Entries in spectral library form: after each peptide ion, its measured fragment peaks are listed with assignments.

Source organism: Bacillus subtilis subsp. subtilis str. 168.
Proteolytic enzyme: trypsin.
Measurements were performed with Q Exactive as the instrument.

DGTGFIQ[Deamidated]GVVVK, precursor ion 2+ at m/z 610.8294
104.053 [0.10]
110.072 [0.18]
113.071 [0.11]
120.081 [1.00] (immonium F)
127.087 [0.12]
129.102 [0.58] (y(1)-18)
130.086 [0.48] (y(1)-17)
136.076 [0.36]
138.092 [0.18]
141.066 [0.13] (int. GT-18)
145.061 [0.14] (a(2))
147.113 [0.69] (y(1))
157.133 [0.45]
159.077 [0.17] (int. GT)
159.092 [0.13]
169.097 [0.14]
169.134 [0.15]
173.056 [0.22] (b(2))
173.129 [0.38]
175.119 [0.14]
185.129 [0.16]
185.164 [0.11]
186.124 [0.53]
199.181 [0.13]
201.124 [0.20]
210.088 [0.25]
214.119 [0.40]
215.140 [0.11] (int. IQ[Deamidated]-28)
218.150 [0.10]
226.084 [0.09]
227.176 [0.09]
228.098 [0.41]
233.166 [0.09]
243.135 [0.12] (int. IQ[Deamidated])
246.182 [0.43] (y(2))
256.093 [0.19] (b(3)-18)
256.167 [0.17] (int. GVV)
268.092 [0.12]
274.103 [0.20] (b(3))
286.141 [0.11] (int. Q[Deamidated]GV)
288.133 [0.09]
295.104 [0.11]
313.113 [0.33] (b(4)-18)
327.202 [0.13]
345.251 [0.33] (y(3))
355.074 [0.12]
376.152 [0.12]
385.208 [0.14] (int. Q[Deamidated]GVV)
432.190 [0.11]
460.184 [0.12] (b(5)-18)
501.339 [0.34] (y(5))
586.314 [0.12]
603.316 [0.09]
629.401 [0.08]
630.383 [0.43] (y(6))
681.353 [0.17]
743.469 [0.48] (y(7))
780.424 [0.14]
890.535 [0.19] (y(8))
893.502 [0.09]
947.562 [0.29] (y(9))
948.551 [0.08]
1006.586 [0.16]
1035.433 [0.10]
Probability correct: 99%

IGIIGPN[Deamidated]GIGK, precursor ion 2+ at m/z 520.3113
110.072 [0.05]
116.071 [0.27]
120.081 [0.41]
129.103 [0.22] (y(1)-18)
130.086 [0.06] (y(1)-17)
143.082 [0.18]
143.118 [0.26] (a(2))
147.113 [0.10] (y(1))
149.045 [0.13]
161.092 [0.20]
167.056 [0.19]
171.077 [0.12]
171.113 [0.17] (b(2))
175.119 [0.06]
183.149 [0.07]
189.087 [0.16]
191.118 [0.22]
192.069 [0.04]
199.180 [0.06]
210.123 [0.09]
211.144 [0.10]
219.113 [0.27]
223.064 [0.04]
224.041 [0.07]
228.098 [0.31]
239.096 [0.07]
239.174 [0.04]
246.109 [0.14]
275.208 [0.05]
281.051 [0.10]
284.196 [0.15] (b(3))
299.062 [1.00]
310.213 [0.04]
331.197 [0.10]
344.978 [0.13]
359.029 [0.10]
359.240 [0.05]
374.238 [0.06] (y(4))
385.172 [0.13]
388.291 [0.07]
415.036 [0.21]
416.736 [0.05]
459.281 [0.04]
472.323 [0.06]
489.264 [0.04] (y(5))
498.254 [0.04]
541.346 [0.06]
560.354 [0.04]
574.352 [0.06]
586.322 [0.12] (y(6))
598.365 [0.18]
630.341 [0.05]
643.342 [0.20] (y(7))
648.350 [0.05]
675.407 [0.10]
697.433 [0.15]
747.424 [0.04]
754.442 [0.05]
756.427 [0.15] (y(8))
772.457 [0.64]
814.452 [0.07]
832.464 [0.18]
926.530 [0.07] (y(10))
945.551 [0.12]
Probability correct: 98%